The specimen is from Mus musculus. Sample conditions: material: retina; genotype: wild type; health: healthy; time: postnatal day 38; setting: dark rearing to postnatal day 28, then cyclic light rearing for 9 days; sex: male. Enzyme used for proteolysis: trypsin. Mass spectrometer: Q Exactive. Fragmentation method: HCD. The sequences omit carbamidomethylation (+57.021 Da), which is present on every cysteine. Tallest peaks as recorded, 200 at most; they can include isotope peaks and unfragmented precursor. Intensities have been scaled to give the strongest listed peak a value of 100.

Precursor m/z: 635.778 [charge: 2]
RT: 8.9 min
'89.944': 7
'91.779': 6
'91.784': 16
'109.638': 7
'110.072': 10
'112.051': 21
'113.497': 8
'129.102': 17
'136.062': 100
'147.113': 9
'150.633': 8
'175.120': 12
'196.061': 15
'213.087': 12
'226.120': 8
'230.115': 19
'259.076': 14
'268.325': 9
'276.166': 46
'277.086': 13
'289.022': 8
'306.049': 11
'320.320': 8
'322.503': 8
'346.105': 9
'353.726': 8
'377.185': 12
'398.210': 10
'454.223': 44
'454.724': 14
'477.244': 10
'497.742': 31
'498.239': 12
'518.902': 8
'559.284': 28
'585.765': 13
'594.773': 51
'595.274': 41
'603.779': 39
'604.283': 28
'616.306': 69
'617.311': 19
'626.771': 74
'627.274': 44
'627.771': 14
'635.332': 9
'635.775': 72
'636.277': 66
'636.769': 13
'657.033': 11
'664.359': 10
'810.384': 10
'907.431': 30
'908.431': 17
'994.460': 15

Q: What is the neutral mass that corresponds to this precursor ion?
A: Applying (m/z − 1.00728) × 2 yields 1269.541 Da.

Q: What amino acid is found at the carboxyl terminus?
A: That is arginine (R).

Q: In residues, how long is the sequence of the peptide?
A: 12 amino acid residues.

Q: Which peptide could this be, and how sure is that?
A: EM[Oxidation]SPGHGPGETR
Estimated probability: 0.99

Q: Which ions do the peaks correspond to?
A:
Imm-H	110.072
y1	175.120
b2-CH4SO	213.087
b2-H2O	259.076
y2	276.166
b2	277.086
b3-H2O	346.105
y7 2+	377.185
y9 2+	454.223
y9 2+ iso1	454.724
y10 2+	497.742
y10 2+ iso1	498.239
y5	559.284
parent-CH4SO 2+	603.779
parent-CH4SO 2+ iso1	604.283
y6	616.306
y6 iso1	617.311
parent-H2O 2+	626.771
parent-H2O 2+ iso1	627.274
parent-H2O 2+ iso2	627.771
parent 2+	635.775
parent 2+ iso1	636.277
y8	810.384
y9	907.431
y9 iso1	908.431
y10	994.460

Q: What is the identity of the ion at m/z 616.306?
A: m/z: 616.306 | Ion: y6 | Description: the last 6 residues (GPGETR), charge 1+

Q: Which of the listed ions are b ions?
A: b2.

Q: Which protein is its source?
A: Band 4.1-like protein 2 (Epb41l2, O70318), residues 696 to 707.